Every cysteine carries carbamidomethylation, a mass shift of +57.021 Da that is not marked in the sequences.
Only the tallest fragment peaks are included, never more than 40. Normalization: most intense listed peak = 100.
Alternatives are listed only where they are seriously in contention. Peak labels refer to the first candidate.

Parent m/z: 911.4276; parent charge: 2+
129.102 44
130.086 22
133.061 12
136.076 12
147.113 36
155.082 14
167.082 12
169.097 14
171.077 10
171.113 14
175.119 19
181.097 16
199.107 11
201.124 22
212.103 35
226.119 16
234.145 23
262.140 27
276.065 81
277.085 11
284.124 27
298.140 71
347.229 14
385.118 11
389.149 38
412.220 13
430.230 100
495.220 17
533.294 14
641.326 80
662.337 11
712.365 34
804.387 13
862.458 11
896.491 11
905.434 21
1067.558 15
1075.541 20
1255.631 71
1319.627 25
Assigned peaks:
147.11	y1
262.14	y2
430.23	y4
641.33	y6
712.37	y7
896.49	y9
1067.56	y11
129.10	y1-H2O
130.09	y1-NH3
412.22	y4-H2O
284.12	internal PAD
495.22	internal PNPAD
What it could be:
1) CKDGFFGNALAPNPADK, 0.90
Mods: only the fixed ones
Calculated monoisotopic mass: 1820.8516 Da
Explained intensity: 40%
Bonds covered: 7 of 16
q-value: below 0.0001
Residues whose order the peaks leave open: C1-F6, G7-N8, A9-L10, P12-N13, P14-A15

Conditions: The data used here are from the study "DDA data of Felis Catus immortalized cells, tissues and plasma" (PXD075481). The sample under study is from Felis catus. Digestion: trypsin. Acquired on Q Exactive HF with HCD.